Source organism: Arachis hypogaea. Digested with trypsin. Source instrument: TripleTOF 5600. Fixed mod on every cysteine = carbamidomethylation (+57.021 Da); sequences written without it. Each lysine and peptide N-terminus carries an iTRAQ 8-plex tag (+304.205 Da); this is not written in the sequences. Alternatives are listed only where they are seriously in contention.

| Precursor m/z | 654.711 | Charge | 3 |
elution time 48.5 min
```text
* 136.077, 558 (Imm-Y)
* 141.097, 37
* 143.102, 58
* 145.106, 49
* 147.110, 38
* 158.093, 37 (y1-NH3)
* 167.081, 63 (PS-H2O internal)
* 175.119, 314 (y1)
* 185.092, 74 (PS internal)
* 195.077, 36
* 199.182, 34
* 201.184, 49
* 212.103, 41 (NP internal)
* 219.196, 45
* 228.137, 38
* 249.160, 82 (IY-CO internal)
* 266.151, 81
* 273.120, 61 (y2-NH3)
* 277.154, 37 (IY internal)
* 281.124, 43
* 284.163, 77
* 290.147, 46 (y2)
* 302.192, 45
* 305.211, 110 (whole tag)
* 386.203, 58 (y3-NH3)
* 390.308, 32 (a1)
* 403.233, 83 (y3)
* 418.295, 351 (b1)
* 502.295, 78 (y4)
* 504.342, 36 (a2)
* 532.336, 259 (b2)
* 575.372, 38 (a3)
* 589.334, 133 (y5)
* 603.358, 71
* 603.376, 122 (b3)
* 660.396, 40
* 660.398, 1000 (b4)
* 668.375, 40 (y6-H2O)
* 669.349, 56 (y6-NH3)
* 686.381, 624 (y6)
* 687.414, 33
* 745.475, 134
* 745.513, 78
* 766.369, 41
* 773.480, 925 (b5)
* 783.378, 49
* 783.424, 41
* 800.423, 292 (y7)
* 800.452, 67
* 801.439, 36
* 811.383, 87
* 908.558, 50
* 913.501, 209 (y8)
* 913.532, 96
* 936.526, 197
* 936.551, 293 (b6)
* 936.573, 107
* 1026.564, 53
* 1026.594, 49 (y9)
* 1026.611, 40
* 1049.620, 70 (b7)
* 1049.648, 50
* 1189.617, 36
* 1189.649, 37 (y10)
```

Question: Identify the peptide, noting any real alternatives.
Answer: INAGIYLLNPSVLDR, probability 99%

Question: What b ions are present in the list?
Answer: b1, b2, b3, b4, b5, b6 and b7.